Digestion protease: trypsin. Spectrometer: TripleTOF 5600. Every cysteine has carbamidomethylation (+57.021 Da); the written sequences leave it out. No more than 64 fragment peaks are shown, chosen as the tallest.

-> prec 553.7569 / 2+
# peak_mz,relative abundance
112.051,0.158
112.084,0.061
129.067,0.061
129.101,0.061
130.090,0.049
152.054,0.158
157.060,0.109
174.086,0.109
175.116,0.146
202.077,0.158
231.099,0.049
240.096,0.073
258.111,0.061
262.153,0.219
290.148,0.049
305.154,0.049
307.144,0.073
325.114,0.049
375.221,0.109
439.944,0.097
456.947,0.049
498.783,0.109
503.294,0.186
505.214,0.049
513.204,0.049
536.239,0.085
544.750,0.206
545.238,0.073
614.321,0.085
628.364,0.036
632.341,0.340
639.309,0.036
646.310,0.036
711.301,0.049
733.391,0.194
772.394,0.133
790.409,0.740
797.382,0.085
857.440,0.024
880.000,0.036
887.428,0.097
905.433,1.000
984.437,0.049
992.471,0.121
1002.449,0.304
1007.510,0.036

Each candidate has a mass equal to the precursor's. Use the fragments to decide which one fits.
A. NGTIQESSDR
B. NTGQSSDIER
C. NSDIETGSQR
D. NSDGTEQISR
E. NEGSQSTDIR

It's D: NSDGTEQISR. Ion matches (b and y): 3 for A, 2 for B, 4 for C, 8 for D and 2 for E.

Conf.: near certain, 99%
Assigned peaks: 905.433 y8, 790.409 y7, 632.341 y5, 262.153 y2, 544.750 precursor-18(2+), 733.391 y6, 503.294 y4, 175.116 y1, 772.394 y7-18, 992.471 y9, 174.086 a2, 887.428 y8-18, 614.321 y5-18, 545.238 precursor-17(2+), 258.111 internal-EQ, 231.099 internal-TE